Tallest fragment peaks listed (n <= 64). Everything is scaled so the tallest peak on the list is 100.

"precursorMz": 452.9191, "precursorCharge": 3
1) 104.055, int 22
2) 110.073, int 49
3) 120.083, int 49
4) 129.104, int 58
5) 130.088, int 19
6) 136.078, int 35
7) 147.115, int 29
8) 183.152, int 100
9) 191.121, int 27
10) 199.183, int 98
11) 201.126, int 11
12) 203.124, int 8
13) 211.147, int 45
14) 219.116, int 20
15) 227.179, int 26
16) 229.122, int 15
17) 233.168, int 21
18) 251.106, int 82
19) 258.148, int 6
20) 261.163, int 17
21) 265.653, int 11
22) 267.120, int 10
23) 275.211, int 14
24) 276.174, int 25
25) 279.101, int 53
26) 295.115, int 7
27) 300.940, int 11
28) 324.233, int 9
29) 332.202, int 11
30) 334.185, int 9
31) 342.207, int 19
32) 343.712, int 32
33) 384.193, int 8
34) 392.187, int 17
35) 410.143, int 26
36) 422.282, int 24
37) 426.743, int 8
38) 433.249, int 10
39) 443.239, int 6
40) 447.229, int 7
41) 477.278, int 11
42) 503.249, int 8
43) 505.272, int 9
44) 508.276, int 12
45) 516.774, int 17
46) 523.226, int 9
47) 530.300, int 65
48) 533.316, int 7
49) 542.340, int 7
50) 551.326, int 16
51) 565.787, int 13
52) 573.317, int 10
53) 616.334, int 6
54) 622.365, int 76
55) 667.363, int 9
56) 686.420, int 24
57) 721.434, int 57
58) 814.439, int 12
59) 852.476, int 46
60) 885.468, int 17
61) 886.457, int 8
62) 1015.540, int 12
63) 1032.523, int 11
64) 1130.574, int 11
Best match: IIDYMVAEFKK
P(correct): 0.99
Precursor mass error: +14.4 ppm; Matched intensity: 48%; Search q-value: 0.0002
Ions assigned:
| m/z | ion |
|---|---|
| 104.06 | immonium M |
| 120.08 | immonium F |
| 129.10 | y1-18 |
| 130.09 | y1-17 |
| 136.08 | immonium Y |
| 147.12 | y1 |
| 199.18 | a2 |
| 227.18 | b2 |
| 275.21 | y2 |
| 342.21 | b3 |
| 392.19 | int(IDY) |
| 410.14 | int(DYM) |
| 422.28 | y3 |
| 426.74 | y7^2 |
| 447.23 | int(VAEF) |
| 477.28 | a4 |
| 505.27 | b4 |
| 508.28 | y8^2 |
| 523.23 | int(IDYM) |
| 533.32 | y4-18 |
| 551.33 | y4 |
| 565.79 | y9^2 |
| 622.37 | y5 |
| 721.43 | y6 |
| 852.48 | y7 |
| 1015.54 | y8 |
| 1130.57 | y9 |

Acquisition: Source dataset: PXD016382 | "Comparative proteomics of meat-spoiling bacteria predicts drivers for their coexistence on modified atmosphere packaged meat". Sample details: material: bacterial cells; medium: meat simulation medium; time: exponential growth phase. Enzyme used for proteolysis: trypsin. Measured on Q Exactive HF-X (HCD).